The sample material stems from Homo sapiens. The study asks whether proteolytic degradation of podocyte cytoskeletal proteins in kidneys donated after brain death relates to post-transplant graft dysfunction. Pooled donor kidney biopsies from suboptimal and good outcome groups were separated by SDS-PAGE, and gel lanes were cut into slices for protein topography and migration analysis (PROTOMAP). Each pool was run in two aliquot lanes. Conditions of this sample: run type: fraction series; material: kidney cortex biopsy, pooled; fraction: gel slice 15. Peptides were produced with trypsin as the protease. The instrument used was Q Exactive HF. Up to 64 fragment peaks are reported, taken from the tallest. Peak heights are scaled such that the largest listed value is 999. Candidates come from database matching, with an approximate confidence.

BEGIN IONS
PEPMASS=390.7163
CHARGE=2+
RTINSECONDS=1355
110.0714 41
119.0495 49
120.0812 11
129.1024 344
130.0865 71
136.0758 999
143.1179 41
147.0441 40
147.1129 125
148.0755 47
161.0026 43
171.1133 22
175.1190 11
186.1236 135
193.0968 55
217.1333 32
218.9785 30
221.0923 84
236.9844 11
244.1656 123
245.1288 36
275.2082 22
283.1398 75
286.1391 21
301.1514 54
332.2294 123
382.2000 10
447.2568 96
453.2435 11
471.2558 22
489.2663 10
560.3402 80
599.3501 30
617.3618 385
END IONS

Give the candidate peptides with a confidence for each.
{"YGLDGKK": "secure"}

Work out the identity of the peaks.
129.1024 = y1-H2O | 130.0865 = y1-NH3 | 136.0758 = imm(Y) | 143.1179 = GL-CO internal | 147.1129 = y1 | 171.1133 = GL internal | 186.1236 = GK internal | 193.0968 = a2 | 221.0923 = b2 | 275.2082 = y2 | 286.1391 = GLD internal | 301.1514 = DGK internal | 332.2294 = y3 | 382.2000 = prec-NH3^2 | 447.2568 = y4 | 560.3402 = y5 | 599.3501 = y6-H2O | 617.3618 = y6

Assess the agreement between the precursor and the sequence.
The calculated m/z comes out at 390.7162, for an error of +0.4 ppm.

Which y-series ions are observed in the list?
y1, y2, y3, y4, y5 and y6.